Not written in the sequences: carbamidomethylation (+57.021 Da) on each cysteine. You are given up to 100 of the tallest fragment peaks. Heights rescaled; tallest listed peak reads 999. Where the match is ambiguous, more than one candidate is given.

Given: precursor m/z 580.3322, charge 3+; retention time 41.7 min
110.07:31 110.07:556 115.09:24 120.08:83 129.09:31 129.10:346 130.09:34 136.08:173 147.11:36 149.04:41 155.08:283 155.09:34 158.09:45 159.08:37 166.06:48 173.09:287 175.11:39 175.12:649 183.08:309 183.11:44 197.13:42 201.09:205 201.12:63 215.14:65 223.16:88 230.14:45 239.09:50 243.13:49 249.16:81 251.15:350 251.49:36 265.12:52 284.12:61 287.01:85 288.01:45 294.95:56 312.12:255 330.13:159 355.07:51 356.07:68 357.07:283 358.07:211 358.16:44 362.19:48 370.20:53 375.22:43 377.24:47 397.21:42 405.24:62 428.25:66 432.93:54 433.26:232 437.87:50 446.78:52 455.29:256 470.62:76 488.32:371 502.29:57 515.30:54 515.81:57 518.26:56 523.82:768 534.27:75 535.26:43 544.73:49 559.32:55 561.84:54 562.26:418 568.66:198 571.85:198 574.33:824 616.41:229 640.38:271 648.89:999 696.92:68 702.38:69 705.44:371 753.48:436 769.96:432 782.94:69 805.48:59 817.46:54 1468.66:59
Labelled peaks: y1 +R (175.12), y4 +TVI (488.32), y5 +K (616.41), y6 +H (753.48), y6++ (377.24), y7++ +R (455.29), y8++ +H (523.82), y10++ +HL (648.89), y11++ +I (705.44), y11+++ (470.62), y12++ +E (769.96), y13++ +A (805.48), b2 +EA (201.09), b3 +E (330.13), b13++ (782.94), y1-NH3 (158.09), y7-NH3++ (446.78), y9-NH3++ (571.85), y10-NH3++ (640.38), y11-NH3++ (696.92), b2-H2O (183.08), b3-H2O (312.12), b5-H2O (562.26), a2 (173.09), p-H2O+++ (574.33), int TV-H2O (183.11), int TV (201.12), int EI-CO (215.14), int IH-CO (223.16), int EI (243.13), int IH (251.15), int HRHK (559.32), H immonium (110.07)
Proposed sequence: EAEIHLHRHKTVIR
Est. probability: 99%
Close rivals: none
Modified residues: none; Theoretical neutral mass: 1737.9751 Da; Mass error: -0.2 ppm; Matched intensity: 70%; Bonds covered: 10 of 13; Protein: Golgi-associated PDZ and coiled-coil motif-containing protein (GOPC, Q9HD26); Position in protein: 241-254; Species: Homo sapiens

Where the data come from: Organism: Homo sapiens. Acquired with HCD fragmentation.